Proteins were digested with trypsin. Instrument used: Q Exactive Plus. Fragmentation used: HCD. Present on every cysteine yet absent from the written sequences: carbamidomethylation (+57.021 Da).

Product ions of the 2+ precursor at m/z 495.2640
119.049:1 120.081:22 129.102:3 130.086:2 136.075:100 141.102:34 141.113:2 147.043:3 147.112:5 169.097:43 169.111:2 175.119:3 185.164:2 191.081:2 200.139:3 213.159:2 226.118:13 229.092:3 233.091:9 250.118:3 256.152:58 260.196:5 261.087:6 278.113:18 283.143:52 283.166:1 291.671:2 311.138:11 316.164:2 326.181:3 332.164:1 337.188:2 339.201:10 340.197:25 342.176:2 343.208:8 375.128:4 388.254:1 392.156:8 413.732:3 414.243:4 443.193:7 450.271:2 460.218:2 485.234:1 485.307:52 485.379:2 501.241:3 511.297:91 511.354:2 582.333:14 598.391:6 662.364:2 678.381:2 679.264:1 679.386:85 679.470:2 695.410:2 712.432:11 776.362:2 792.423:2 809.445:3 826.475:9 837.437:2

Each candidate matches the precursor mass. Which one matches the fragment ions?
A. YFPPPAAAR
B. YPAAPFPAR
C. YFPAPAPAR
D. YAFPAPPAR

C; YFPAPAPAR.

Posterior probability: 0.99
Peak annotations: 175.119: y1; 343.208: y3; 414.243: y4; 511.297: y5; 256.152: y5++; 582.333: y6; 291.671: y6++; 679.386: y7; 340.197: y7++; 413.732: y8++; 311.138: b2; 326.181: y3-NH3; 662.364: y7-NH3; 283.143: a2; 141.102: internal PA-CO; 169.097: internal PA; 316.164: internal FPA; 337.188: internal PAPA; 120.081: F immonium; 136.075: Y immonium
Probably mixed in: YNNIPQIK (2+), giving 147.112: y1; 260.196: y2; 278.113: b2; 388.254: y3; 392.156: b3; 485.307: y4; 598.391: y5; 712.432: y6; 826.475: y7